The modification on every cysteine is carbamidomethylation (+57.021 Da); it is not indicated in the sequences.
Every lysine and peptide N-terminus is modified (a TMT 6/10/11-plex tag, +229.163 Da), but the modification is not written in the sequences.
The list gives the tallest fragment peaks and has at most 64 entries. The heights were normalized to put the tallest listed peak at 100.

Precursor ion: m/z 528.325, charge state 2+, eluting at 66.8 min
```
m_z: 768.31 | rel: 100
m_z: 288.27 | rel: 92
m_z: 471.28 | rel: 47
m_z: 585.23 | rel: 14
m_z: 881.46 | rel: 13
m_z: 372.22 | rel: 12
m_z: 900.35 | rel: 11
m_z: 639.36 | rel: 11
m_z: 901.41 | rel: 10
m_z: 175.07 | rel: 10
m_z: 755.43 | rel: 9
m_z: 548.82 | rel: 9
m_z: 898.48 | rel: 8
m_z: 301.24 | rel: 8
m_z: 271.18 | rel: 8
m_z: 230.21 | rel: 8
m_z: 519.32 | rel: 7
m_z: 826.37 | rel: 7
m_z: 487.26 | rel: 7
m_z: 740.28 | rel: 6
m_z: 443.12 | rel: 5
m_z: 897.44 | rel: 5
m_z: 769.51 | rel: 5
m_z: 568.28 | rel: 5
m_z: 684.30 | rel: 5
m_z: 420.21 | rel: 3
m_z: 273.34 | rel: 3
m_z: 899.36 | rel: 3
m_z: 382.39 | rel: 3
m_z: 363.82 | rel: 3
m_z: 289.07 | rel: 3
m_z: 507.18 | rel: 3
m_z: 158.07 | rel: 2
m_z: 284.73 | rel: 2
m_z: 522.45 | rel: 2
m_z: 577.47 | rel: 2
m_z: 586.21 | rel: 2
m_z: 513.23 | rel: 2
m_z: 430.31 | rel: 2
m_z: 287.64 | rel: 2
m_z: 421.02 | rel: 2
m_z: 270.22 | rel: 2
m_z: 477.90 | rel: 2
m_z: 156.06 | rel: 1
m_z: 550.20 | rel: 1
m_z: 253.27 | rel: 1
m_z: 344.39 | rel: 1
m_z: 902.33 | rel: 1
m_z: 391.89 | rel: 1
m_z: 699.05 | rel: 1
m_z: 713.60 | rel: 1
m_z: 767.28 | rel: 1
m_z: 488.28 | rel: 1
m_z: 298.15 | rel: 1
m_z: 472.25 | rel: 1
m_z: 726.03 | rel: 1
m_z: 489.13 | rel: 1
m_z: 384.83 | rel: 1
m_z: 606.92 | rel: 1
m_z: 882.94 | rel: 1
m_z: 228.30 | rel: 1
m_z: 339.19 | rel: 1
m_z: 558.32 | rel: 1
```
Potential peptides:
1) AAVPAELR (0.99)
Formula: C44[13C]4H83N12[15N]O13; Theoretical neutral mass: 1054.6338 Da; Bonds covered: 6 of 7; Protein match: Uncharacterized protein (PAPYR_4690, A0ABQ8UJJ0); Stretches of unproven order: P4-A5
Annotated peaks:
```
m_z: 768.31 | rel: 100 | ann: b6
m_z: 288.27 | rel: 92 | ann: y2
m_z: 471.28 | rel: 47 | ann: b3
m_z: 585.23 | rel: 14 | ann: y5
m_z: 881.46 | rel: 13 | ann: b7
m_z: 372.22 | rel: 12 | ann: b2
m_z: 900.35 | rel: 11 | ann: ?
m_z: 639.36 | rel: 11 | ann: b5
m_z: 901.41 | rel: 10 | ann: ?
m_z: 175.07 | rel: 10 | ann: y1
m_z: 755.43 | rel: 9 | ann: y7
m_z: 548.82 | rel: 9 | ann: ?
m_z: 898.48 | rel: 8 | ann: ?
m_z: 301.24 | rel: 8 | ann: b1
m_z: 271.18 | rel: 8 | ann: y2-NH3
m_z: 230.21 | rel: 8 | ann: ?
m_z: 519.32 | rel: 7 | ann: parent-H2O²⁺
m_z: 826.37 | rel: 7 | ann: ?
m_z: 487.26 | rel: 7 | ann: ?
m_z: 740.28 | rel: 6 | ann: ?
m_z: 443.12 | rel: 5 | ann: ?
m_z: 897.44 | rel: 5 | ann: ?
m_z: 769.51 | rel: 5 | ann: ?
m_z: 568.28 | rel: 5 | ann: ?
m_z: 684.30 | rel: 5 | ann: y6
m_z: 420.21 | rel: 3 | ann: ?
m_z: 273.34 | rel: 3 | ann: ?
m_z: 899.36 | rel: 3 | ann: ?
m_z: 382.39 | rel: 3 | ann: ?
m_z: 363.82 | rel: 3 | ann: ?
m_z: 289.07 | rel: 3 | ann: ?
m_z: 507.18 | rel: 3 | ann: ?
m_z: 158.07 | rel: 2 | ann: y1-NH3
m_z: 284.73 | rel: 2 | ann: ?
m_z: 522.45 | rel: 2 | ann: ?
m_z: 577.47 | rel: 2 | ann: ?
m_z: 586.21 | rel: 2 | ann: y5 iso1
m_z: 513.23 | rel: 2 | ann: ?
m_z: 430.31 | rel: 2 | ann: ?
m_z: 287.64 | rel: 2 | ann: ?
m_z: 421.02 | rel: 2 | ann: ?
m_z: 270.22 | rel: 2 | ann: ?
m_z: 477.90 | rel: 2 | ann: ?
m_z: 156.06 | rel: 1 | ann: ?
m_z: 550.20 | rel: 1 | ann: ?
m_z: 253.27 | rel: 1 | ann: ?
m_z: 344.39 | rel: 1 | ann: ?
m_z: 902.33 | rel: 1 | ann: ?
m_z: 391.89 | rel: 1 | ann: ?
m_z: 699.05 | rel: 1 | ann: ?
m_z: 713.60 | rel: 1 | ann: ?
m_z: 767.28 | rel: 1 | ann: ?
m_z: 488.28 | rel: 1 | ann: ?
m_z: 298.15 | rel: 1 | ann: ?
m_z: 472.25 | rel: 1 | ann: b3 iso1
m_z: 726.03 | rel: 1 | ann: ?
m_z: 489.13 | rel: 1 | ann: ?
m_z: 384.83 | rel: 1 | ann: ?
m_z: 606.92 | rel: 1 | ann: ?
m_z: 882.94 | rel: 1 | ann: ?
m_z: 228.30 | rel: 1 | ann: ?
m_z: 339.19 | rel: 1 | ann: ?
m_z: 558.32 | rel: 1 | ann: ?
```

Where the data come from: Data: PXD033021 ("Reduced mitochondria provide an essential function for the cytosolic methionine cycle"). Biological source: Paratrimastix pyriformis. The sample: material: cells; tmt channels: differential centrifugation subcellular fractions (LOPIT). The proteins were cleaved with trypsin. Fragmentation by CID; spectra measured on Orbitrap Fusion. Fragment masses are of low resolution, good to about 0.5 m/z.